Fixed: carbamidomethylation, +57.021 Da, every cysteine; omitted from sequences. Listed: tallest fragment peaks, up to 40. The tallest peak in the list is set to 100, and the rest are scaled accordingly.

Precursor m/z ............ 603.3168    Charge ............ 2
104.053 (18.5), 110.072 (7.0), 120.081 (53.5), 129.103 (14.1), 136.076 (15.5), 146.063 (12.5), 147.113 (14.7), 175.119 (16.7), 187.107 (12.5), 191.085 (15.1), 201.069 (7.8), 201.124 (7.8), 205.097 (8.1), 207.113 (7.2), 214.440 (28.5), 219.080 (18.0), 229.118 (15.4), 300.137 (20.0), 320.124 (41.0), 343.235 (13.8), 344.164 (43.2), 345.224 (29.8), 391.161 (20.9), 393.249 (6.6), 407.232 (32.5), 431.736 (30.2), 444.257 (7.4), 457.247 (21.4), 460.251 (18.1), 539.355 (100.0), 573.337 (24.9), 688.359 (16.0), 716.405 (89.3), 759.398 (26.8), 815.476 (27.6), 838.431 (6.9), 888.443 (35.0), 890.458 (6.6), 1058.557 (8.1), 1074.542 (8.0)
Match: FGDAVGSVQLGR [99%]
Chemical formula: C52H84N16O17 | Monoisotopic mass: 1204.6200 Da | Error: -0.8 ppm | Share of listed intensity explained: 33% | Bond coverage: 7 of 11 | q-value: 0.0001 | From protein: Junctional cadherin 5-associated protein (Jcad, Q5DTX6)
Peak labels:
120.081  immonium F
175.119  y1
205.097  b2
320.124  b3
345.224  y3
391.161  b4
716.405  y7
815.476  y8
1058.557  y11

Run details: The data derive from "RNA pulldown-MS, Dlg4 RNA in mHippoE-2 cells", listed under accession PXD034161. Derived from Mus musculus. Digestion was done with trypsin. Mass spectrometer: Q Exactive HF.